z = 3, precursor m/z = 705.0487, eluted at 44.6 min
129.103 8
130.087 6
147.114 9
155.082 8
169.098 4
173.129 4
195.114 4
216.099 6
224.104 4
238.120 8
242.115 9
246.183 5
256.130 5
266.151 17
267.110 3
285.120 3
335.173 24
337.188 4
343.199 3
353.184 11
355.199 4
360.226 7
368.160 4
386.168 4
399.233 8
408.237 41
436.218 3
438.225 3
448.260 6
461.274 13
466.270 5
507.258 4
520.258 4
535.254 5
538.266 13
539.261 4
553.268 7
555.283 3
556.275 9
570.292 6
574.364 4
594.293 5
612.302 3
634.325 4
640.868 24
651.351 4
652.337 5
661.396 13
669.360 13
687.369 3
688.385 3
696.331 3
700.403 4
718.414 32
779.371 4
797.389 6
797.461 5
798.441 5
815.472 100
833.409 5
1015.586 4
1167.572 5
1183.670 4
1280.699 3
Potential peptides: {"GGSTTGLSATPPASLPGSLTNVK": "99%"}
PTMs: none
Elemental formula: C90H153N25O33
Protein match: Serine/threonine-protein kinase B-raf (BRAF, P15056)
Protein positions: 392-414
Neutral mass: 2112.124 Da
Order not shown by the fragments: G1-T10, P12-A13, S14-L15
Peak annotations: 147.114 -> y1, 246.183 -> y2, 360.226 -> y3, 461.274 -> y4, 574.364 -> y5, 661.396 -> y6, 718.414 -> y7, 815.472 -> y8, 408.237 -> y8^2+, 1015.586 -> y10, 1183.670 -> y12, 640.868 -> y13^2+, 833.409 -> b10, 129.103 -> y1-H2O, 130.087 -> y1-NH3, 343.199 -> y3-NH3, 700.403 -> y7-H2O, 797.461 -> y8-H2O, 798.441 -> y8-NH3, 399.233 -> y8-H2O^2+, 285.120 -> b4-H2O, 386.168 -> b5-H2O, 556.275 -> b7-H2O, 1167.572 -> b14-H2O, 155.082 -> internal-PG, 169.098 -> internal-PA, 195.114 -> internal-PP, 216.099 -> internal-TN, 224.104 -> internal-PGS-H2O, 238.120 -> internal-PAS-H2O, 242.115 -> internal-PGS, 256.130 -> internal-PAS, 266.151 -> internal-PPA, 353.184 -> internal-PPAS, 355.199 -> internal-SLPG, 466.270 -> internal-PPASL, 570.292 -> internal-PGSLTN

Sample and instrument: organism=Homo sapiens. The experiment used HCD for fragmentation.